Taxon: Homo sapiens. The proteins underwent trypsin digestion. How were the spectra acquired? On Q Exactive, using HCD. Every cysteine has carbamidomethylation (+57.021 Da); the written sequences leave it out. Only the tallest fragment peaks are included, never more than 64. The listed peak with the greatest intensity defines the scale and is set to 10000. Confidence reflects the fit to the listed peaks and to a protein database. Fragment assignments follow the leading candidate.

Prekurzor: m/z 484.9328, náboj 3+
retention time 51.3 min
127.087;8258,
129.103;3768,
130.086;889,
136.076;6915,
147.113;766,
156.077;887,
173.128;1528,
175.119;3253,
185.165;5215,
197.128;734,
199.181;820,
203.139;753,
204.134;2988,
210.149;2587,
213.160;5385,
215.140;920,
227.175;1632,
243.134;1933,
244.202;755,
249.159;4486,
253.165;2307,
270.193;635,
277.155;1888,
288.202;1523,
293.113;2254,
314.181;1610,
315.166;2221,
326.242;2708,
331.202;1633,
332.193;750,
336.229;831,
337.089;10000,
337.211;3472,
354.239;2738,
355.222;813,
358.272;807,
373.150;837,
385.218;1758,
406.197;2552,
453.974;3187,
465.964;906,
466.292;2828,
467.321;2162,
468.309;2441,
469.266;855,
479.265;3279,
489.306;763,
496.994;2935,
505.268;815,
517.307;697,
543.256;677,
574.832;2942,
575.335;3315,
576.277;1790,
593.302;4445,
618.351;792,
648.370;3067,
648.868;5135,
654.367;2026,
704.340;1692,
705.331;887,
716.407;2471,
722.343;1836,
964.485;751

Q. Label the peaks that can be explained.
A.
ion	m/z
y_1+ +K	147.113
y_2+ +G	204.134
y_3+ +Q	332.193
y_4+ +F	479.265
y_5+ +N	593.302
y_6+ +E	722.343
b_2+ +VI	213.160
b_3+ +L	326.242
b_4+ +Y	489.306
b_5+ +E	618.351
y_1-H2O+	129.103
y_1-NH3+	130.086
y_3-H2O+	314.181
y_3-NH3+	315.166
y_5-NH3+	576.277
y_6-H2O+	704.340
a_2+	185.165
internal LYE	406.197
Y immonium	136.076

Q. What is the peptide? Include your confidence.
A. VILYELENFQGK (very strong)

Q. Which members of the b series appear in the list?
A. b2, b3, b4 and b5.

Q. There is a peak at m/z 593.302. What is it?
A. Peak m/z 593.302 -> y_5+: the last 5 residues (NFQGK), charge 1+.

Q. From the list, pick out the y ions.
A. y1, y2, y3, y4, y5 and y6.

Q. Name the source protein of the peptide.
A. Beta-crystallin B3 (CRYBB3, P26998), residues 26 to 37.